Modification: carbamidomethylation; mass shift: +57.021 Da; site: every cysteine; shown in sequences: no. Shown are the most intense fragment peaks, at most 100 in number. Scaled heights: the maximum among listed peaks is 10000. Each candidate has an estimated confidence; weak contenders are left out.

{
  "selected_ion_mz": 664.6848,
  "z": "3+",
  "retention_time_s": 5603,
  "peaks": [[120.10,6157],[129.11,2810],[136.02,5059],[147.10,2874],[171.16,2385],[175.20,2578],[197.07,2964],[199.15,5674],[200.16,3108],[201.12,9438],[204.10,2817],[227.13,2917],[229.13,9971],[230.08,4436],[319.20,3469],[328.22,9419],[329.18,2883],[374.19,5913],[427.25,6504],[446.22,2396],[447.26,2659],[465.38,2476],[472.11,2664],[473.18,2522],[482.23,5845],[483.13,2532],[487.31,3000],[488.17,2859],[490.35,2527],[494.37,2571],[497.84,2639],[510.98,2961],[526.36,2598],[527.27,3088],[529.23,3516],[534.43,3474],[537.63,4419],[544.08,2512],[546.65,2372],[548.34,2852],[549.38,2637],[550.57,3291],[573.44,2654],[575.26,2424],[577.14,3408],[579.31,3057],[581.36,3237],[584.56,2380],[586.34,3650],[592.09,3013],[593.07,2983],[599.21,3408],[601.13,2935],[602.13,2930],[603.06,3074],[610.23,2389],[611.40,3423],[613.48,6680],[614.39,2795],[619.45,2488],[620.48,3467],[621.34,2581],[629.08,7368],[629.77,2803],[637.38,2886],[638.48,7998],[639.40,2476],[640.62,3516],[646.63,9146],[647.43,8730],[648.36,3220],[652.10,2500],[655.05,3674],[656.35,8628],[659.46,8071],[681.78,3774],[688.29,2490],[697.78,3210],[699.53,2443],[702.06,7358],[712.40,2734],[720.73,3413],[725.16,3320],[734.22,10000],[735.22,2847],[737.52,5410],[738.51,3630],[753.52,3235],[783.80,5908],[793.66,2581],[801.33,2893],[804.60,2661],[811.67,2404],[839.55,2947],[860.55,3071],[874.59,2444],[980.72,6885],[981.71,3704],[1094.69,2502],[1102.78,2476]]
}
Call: DLVVVPEM[Oxidation]IGSVVGVYN[Deamidated]GK
Reliability: 0.98
Modified residues: oxidation on M8 and deamidation on N17
Elemental formula: C89H146N20O29S
Theoretical neutral mass: 1991.0285 Da
Error: +2.0 ppm
Share of listed intensity explained: 27%
Bonds covered: 11 of 18
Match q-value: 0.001
Source protein: Ribosomal protein RPS15 (TGRH88_024580, A0A7J6K8A0)
Residues: 87-105
Marked peaks: y1+ (147.10), y2+ (204.10), y3+ (319.20), y4+ (482.23), y5+ (581.36), y6+ (638.48), y7+ (737.52), y14++ (734.22), y15++ (783.80), b2+ (229.13), b3+ (328.22), b4+ (427.25), b5+ (526.36), y1-H2O+ (129.11), b9-H2O++ (497.84), b12-H2O++ (619.45), a2+ (201.12), imm(Y) (136.02), y4+ M+1 (483.13), y6+ M+1 (639.40)

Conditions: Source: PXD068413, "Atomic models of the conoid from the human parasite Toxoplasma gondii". The sample originates from Toxoplasma gondii. The digest was prepared with trypsin. What were the spectra measured on? Orbitrap Eclipse. The fragment scans are low resolution (about ±0.5 m/z).